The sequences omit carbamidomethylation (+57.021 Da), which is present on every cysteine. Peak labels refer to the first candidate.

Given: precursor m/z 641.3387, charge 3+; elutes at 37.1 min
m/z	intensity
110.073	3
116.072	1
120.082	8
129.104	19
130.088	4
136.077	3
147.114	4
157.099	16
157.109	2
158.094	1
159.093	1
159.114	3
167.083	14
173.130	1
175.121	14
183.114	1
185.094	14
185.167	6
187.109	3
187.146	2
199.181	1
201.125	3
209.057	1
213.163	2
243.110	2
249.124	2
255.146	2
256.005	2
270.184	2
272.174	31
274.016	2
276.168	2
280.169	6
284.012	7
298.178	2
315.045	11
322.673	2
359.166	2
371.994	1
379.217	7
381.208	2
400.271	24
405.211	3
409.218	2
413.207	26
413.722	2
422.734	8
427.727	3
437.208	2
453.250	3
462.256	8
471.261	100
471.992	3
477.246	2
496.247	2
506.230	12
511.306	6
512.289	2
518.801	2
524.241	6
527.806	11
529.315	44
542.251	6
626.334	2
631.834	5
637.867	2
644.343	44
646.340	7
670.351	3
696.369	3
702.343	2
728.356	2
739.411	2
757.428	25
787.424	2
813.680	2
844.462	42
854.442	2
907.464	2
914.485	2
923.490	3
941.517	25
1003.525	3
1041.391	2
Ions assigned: 175.121: y1, 272.174: y2, 400.271: y3, 529.315: y4, 644.343: y5, 322.673: y5^2+, 757.428: y6, 379.217: y6^2+, 844.462: y7, 422.734: y7^2+, 941.517: y8, 471.261: y8^2+, 527.806: y9^2+, 157.109: y1-18, 158.094: y1-17, 255.146: y2-17, 511.306: y4-18, 512.289: y4-17, 626.334: y5-18, 739.411: y6-18, 462.256: y8-18^2+, 518.801: y9-18^2+, 157.099: int(PS-28), 167.083: int(PS-18), 173.130: int(SL-28), 183.114: int(SL-18), 185.094: int(PS), 201.125: int(SL), 280.169: int(LPS-18), 298.178: int(LPS), 413.207: int(DLPS), 542.251: int(PSLDE), 670.351: int(PSLDEK), 136.077: imm. Y
First choice: YGIYKQDLPSLDEKPR - 90%
Formula: C87H136N22O27; Calculated monoisotopic mass: 1920.9945 Da; Precursor mass error: -0.1 ppm; Intensity explained: 75%; Protein: Heat shock protein 105 kDa (HSPH1, Q92598); Order not fixed by the main ion series: Y1-D7

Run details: Sample from Homo sapiens. Fragmentation mode: HCD.